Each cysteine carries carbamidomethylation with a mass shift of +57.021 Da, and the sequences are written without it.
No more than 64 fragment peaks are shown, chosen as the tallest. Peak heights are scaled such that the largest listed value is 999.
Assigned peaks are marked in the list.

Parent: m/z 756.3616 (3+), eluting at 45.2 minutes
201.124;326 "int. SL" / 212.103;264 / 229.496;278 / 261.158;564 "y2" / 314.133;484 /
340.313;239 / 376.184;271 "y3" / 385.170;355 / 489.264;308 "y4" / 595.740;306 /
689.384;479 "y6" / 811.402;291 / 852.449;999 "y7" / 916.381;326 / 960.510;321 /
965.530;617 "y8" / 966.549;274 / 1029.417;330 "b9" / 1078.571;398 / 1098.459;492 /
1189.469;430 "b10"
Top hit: DEGLHTDFNCLIYSLLDNK, high, 90%
PTMs: only the fixed ones
Bond coverage: 8 of 18
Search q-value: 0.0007

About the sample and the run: Experimental condition: organism: Plasmodium falciparum; strain: NF54; extract: streptavidin pull-down of biotinylated proteins; method: nanoLC-MS/MS Orbitrap Exploris 480 DDA positive mode. The digestion used trypsin. Precursor fragmentation: HCD.